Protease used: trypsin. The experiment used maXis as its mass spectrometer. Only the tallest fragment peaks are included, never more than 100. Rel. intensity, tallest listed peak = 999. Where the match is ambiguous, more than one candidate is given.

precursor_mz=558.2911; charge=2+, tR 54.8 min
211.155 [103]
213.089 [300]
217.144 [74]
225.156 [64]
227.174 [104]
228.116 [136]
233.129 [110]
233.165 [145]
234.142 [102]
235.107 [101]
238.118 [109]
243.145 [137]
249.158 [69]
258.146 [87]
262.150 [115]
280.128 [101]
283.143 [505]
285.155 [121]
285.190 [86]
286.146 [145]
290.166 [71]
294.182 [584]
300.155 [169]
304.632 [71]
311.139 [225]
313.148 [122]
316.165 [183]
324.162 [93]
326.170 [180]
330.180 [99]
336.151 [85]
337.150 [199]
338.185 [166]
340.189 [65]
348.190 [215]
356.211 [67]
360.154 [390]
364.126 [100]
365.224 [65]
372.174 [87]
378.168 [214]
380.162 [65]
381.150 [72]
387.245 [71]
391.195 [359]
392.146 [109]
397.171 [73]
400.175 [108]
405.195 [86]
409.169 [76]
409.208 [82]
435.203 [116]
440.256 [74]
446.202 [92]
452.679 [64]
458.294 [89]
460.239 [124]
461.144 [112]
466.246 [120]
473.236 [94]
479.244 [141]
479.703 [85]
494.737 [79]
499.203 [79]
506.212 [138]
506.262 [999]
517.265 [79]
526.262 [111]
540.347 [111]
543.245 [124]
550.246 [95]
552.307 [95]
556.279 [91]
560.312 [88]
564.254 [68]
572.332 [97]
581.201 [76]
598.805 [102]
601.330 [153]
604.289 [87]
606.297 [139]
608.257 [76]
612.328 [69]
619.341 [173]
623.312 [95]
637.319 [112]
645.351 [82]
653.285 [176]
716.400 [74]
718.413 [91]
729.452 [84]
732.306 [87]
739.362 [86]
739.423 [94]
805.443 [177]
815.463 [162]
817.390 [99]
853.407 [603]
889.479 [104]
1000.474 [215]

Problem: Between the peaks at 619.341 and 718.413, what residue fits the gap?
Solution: Between the peaks lies a gap of 99.072, matching valine (V), for which the residue mass is 99.068.

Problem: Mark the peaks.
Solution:
| m/z | ion |
|---|---|
| 283.143 | a2 |
| 294.182 | y2 |
| 311.139 | b2 |
| 326.170 | int IPD |
| 360.154 | int PDF |
| 380.162 | b3-H2O |
| 391.195 | y3-H2O |
| 409.208 | y3 |
| 473.236 | int IPDF |
| 506.262 | y4 |
| 601.330 | y5-H2O |
| 619.341 | y5 |
| 718.413 | y6 |
| 805.443 | y7 |

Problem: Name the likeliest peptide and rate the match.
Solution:
- YFSVIPDFK | firm

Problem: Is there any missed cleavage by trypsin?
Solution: There are none.

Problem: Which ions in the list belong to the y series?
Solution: y2, y3, y4, y5, y6 and y7.